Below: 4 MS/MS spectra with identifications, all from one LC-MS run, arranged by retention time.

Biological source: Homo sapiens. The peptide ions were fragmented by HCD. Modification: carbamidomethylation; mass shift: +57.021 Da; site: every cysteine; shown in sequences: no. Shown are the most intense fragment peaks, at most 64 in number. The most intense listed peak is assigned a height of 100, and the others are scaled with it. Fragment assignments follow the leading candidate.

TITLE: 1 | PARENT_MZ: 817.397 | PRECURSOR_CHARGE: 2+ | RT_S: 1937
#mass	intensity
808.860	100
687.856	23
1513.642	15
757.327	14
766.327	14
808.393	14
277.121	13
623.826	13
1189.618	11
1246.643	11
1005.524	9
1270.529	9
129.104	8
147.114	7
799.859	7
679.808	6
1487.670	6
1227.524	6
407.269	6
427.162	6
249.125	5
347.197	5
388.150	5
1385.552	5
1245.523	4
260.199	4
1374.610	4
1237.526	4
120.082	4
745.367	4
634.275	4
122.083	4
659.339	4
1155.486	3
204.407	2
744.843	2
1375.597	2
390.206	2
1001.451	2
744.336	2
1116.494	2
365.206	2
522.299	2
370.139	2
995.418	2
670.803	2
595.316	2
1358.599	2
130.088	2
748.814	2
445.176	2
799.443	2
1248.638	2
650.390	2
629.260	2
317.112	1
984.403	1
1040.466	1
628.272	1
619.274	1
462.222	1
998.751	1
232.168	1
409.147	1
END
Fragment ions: 147.114 y_1 +K; 260.199 y_2 +L; 407.269 y_3 +F; 522.299 y_4 +D; 650.390 y_5 +K; 1005.524 y_8 +PEE; 1189.618 y_10 +PS; 595.316 y_10²⁺; 1246.643 y_11 +G; 623.826 y_11²⁺; 659.339 y_12²⁺ +A; 687.856 y_13²⁺ +G; 745.367 y_14²⁺ +D; 317.112 b_4; 388.150 b_5 +A; 445.176 b_6 +G; 629.260 b_8 +PS; 984.403 b_11 +PEE; 1227.524 b_13 +KD; 1374.610 b_14 +F; 1487.670 b_15 +L; 744.336 b_15²⁺; 129.104 y_1-H2O; 130.088 y_1-NH3; 370.139 b_5-H2O; 427.162 b_6-H2O; 808.393 p-H2O²⁺; 120.082 imm(F); 744.843 b_15²⁺ 13C
Proposed peptides:
1. SGDGAGPSPEEKDFLK (confidence 99%)
Share of listed intensity explained: 40% | Bond coverage: 11 of 15

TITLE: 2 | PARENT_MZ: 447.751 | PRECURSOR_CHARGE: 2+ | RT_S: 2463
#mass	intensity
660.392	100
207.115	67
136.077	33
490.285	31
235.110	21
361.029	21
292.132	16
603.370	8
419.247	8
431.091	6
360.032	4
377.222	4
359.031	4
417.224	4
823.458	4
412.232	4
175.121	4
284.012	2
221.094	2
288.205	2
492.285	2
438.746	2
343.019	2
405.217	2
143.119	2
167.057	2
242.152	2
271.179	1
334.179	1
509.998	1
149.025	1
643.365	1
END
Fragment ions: 175.121 y_1 +R; 288.205 y_2 +L; 419.247 y_3 +M; 490.285 y_4 +A; 603.370 y_5 +L; 660.392 y_6 +G; 823.458 y_7 +Y; 412.232 y_7²⁺; 235.110 b_2 +AY; 292.132 b_3 +G; 405.217 b_4 +L; 271.179 y_2-NH3; 643.365 y_6-NH3; 207.115 a_2; 377.222 a_4; 438.746 p-H2O²⁺; 221.094 internal YG; 242.152 internal GLA; 334.179 internal YGL; 136.077 imm(Y)
Proposed peptides:
1. AYGLAMLR (confidence 99%)
Share of listed intensity explained: 86% | Bond coverage: 7 of 7

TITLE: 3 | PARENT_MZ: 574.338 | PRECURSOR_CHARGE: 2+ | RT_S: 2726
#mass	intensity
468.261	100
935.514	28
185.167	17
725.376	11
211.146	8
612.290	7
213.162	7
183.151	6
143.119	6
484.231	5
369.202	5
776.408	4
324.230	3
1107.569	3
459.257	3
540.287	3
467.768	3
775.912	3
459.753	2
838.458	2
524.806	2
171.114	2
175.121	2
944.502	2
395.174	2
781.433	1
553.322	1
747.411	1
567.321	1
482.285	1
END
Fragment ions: 175.121 y_1 +R; 369.202 y_3 +GH; 484.231 y_4 +N[+0.9840]; 612.290 y_5 +Q; 725.376 y_6 +I; 838.458 y_7 +L; 935.514 y_8 +P; 468.261 y_8²⁺; 524.806 y_9²⁺ +I; 213.162 b_2 +VI; 185.167 a_2; 183.151 internal IP-CO; 211.146 internal IP; 324.230 internal IPL; 567.321 internal PLIQN[+0.9840]
Proposed peptides:
1. VIPLIQN[+0.9840]GHR (confidence 99%)
Share of listed intensity explained: 85% | Bond coverage: 8 of 9

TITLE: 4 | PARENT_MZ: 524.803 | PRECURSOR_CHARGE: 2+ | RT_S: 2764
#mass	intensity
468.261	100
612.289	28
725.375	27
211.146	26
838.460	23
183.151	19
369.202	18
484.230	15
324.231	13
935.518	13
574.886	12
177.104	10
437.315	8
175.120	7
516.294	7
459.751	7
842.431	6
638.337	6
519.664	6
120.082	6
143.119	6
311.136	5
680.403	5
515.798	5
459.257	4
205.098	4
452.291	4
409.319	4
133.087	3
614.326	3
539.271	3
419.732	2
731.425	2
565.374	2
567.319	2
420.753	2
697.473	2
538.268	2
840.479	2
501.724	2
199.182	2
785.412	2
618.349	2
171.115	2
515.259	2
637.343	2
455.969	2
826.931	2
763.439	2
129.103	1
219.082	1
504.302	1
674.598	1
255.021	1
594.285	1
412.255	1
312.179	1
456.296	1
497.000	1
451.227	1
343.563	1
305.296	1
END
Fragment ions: 175.120 y_1 +R; 312.179 y_2 +H; 369.202 y_3 +G; 484.230 y_4 +N[+0.9840]; 612.289 y_5 +Q; 725.375 y_6 +I; 838.460 y_7 +L; 419.732 y_7²⁺; 935.518 y_8 +P; 468.261 y_8²⁺; 211.146 b_2 +IP; 324.231 b_3 +L; 437.315 b_4 +I; 565.374 b_5 +Q; 680.403 b_6 +N[+0.9840]; 459.751 y_8-NH3²⁺; 183.151 a_2; 409.319 a_4; 515.798 p-H2O²⁺; 516.294 p-NH3²⁺; 452.291 internal PLIQ; 567.319 internal PLIQN[+0.9840]
Proposed peptides:
1. IPLIQN[+0.9840]GHR (confidence 99%)
Share of listed intensity explained: 74% | Bond coverage: 8 of 8